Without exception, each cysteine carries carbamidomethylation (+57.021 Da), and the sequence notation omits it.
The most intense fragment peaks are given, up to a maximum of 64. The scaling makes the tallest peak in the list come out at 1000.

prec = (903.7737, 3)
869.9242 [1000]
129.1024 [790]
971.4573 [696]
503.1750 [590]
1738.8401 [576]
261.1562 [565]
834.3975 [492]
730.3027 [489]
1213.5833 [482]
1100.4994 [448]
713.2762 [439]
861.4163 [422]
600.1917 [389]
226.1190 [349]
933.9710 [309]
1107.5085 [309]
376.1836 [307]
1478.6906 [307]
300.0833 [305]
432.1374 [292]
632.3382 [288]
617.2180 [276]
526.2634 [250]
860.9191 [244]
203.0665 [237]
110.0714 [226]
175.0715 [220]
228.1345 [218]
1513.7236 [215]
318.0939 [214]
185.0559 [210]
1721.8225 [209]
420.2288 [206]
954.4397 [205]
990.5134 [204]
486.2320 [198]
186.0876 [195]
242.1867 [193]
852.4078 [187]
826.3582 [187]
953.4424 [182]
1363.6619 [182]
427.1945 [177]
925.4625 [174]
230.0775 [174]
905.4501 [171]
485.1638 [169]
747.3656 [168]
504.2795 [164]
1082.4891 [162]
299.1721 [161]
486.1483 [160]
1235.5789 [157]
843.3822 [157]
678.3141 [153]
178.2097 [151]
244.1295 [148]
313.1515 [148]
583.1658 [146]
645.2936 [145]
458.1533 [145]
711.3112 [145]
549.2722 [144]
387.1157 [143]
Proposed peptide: DSN(deam)NANILKPQSNVLEHSDQKDNK - 0.98
Mods: deamidation on N3
Formula: C111H181N35O44
Theoretical neutral mass: 2708.3002 Da
Neutral mass: 2708.299 Da
What each peak is:
| m/z | ion |
|---|---|
| 110.0714 | Imm-H |
| 129.1024 | y1-H2O |
| 175.0715 | a2 |
| 185.0559 | b2-H2O |
| 186.0876 | internal NA |
| 203.0665 | b2 |
| 226.1190 | internal PQ |
| 228.1345 | internal NI |
| 230.0775 | internal N(deam)N |
| 242.1867 | internal LK |
| 244.1295 | y2-NH3 |
| 261.1562 | y2 |
| 299.1721 | internal ANI |
| 300.0833 | b3-H2O |
| 313.1515 | internal PQS |
| 318.0939 | b3 |
| 376.1836 | y3 |
| 427.1945 | internal PQSN |
| 432.1374 | b4 |
| 485.1638 | b5-H2O |
| 486.1483 | b5-NH3 |
| 486.2320 | internal QKDN |
| 503.1750 | b5 |
| 504.2795 | y4 |
| 526.2634 | internal PQSNV |
| 600.1917 | b6-NH3 |
| 617.2180 | b6 |
| 632.3382 | y5 |
| 713.2762 | b7-NH3 |
| 730.3027 | b7 |
| 747.3656 | y6 |
| 826.3582 | b8-NH3 |
| 834.3975 | y7 |
| 843.3822 | b8 |
| 861.4163 | b16-NH3++ |
| 925.4625 | y16-NH3++ |
| 933.9710 | y16++ |
| 990.5134 | y17++ |
| 1082.4891 | y9-H2O |
| 1100.4994 | y9 |
| 1213.5833 | y10 |
| 1513.7236 | y13 |

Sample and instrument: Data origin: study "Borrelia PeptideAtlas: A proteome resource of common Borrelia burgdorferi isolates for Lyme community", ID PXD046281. The sample was prepared from Borreliella burgdorferi. The sample: run type: fraction series; strain: B31-5A4; extract: total proteome, high pH reversed-phase fractionation; fraction: fraction 11.